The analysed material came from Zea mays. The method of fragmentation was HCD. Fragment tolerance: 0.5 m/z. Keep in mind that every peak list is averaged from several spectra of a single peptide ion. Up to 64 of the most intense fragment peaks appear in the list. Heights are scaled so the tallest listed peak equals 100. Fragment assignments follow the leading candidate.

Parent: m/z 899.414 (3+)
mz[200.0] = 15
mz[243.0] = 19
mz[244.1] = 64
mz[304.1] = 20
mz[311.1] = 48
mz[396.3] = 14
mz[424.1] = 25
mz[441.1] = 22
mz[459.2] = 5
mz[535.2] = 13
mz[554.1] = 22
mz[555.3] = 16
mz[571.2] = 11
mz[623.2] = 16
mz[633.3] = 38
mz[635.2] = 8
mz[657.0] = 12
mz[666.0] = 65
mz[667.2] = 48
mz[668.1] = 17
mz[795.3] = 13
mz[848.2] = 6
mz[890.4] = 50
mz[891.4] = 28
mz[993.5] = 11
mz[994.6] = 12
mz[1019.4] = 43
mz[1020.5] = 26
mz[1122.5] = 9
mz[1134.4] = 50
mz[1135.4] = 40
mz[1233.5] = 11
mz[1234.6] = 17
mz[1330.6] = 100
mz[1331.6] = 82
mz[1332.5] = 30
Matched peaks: y2 +ER (304.1), y5 +TVE (633.3), y8 +GEA (890.4), y9 +E (1019.4), y10 +D (1134.4), y11 +V (1233.5), y12 +P (1330.6), y12++ (666.0), b2 +DQ (244.1), b5 +PVN (554.1), b7 +IQ (795.3), b9 +AQ (994.6), y12-H2O++ (657.0), b8-H2O (848.2), y8 iso1 (891.4), y9 iso1 (1020.5), y10 iso1 (1135.4), y12 iso1 (1331.6)
Leading candidate: DQPVNIQAQN[Deamidated]QEPVDEGEATVEER
Match probability: 0.65
Could also be: DQPVNIQAQNQ[Deamidated]EPVDEGEATVEER 0.15; DQPVNIQAQ[Deamidated]NQEPVDEGEATVEER 0.15
Same sequence; the site is what is uncertain.